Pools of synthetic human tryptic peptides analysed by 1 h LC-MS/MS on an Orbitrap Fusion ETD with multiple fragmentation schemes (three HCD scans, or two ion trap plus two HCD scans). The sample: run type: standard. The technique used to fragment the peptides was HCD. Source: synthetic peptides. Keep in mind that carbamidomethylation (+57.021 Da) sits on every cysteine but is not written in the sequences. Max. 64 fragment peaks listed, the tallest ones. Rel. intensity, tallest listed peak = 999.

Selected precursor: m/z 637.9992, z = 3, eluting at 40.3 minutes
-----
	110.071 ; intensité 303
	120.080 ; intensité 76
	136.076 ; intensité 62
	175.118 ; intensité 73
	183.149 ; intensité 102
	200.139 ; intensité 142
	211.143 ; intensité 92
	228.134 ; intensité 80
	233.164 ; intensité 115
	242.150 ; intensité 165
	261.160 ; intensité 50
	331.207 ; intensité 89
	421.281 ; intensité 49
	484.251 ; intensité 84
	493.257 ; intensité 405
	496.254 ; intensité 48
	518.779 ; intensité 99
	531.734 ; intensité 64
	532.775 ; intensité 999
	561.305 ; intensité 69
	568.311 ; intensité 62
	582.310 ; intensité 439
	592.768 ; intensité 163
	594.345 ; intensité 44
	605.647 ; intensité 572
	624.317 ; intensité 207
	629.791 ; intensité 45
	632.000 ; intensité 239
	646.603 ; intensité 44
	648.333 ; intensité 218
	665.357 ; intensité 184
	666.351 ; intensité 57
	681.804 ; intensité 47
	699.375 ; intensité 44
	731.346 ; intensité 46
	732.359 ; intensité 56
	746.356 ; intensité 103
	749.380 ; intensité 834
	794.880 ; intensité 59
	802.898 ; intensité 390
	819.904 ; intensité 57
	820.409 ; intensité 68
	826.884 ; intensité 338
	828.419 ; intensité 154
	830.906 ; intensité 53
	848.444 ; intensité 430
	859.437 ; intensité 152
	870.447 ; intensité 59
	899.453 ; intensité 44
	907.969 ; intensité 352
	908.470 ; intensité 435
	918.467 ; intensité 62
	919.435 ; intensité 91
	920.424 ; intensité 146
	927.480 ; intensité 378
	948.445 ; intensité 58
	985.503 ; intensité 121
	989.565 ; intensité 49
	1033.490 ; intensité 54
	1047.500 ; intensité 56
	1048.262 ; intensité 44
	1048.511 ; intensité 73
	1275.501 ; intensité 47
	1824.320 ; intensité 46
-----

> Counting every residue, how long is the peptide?
A total of 17 residues.

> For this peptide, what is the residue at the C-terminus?
Arginine, R.

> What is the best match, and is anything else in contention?
#1 PPILEDYVHVTSTEGVR	high, 99%

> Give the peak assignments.
ion	m/z
imm(H)	110.071
imm(Y)	136.076
y1	175.118
PI-CO internal	183.149
PI internal	211.143
y3	331.207
b4	421.281
y9-H2O(2+)	484.251
y9(2+)	493.257
b9(2+)	532.775
y5	561.305
b10(2+)	582.310
y16(3+)	605.647
y11(2+)	624.317
precursor-H2O(3+)	632.000
y6	648.333
b6	665.357
y7-NH3	732.359
y13(2+)	746.356
y7	749.380
y14(2+)	802.898
b15(2+)	819.904
b15(2+)+i	820.409
b7	828.419
y8	848.444
y15(2+)	859.437
y16-NH3(2+)	899.453
y16(2+)	907.969
y16(2+)+i	908.470
b8	927.480
y9	985.503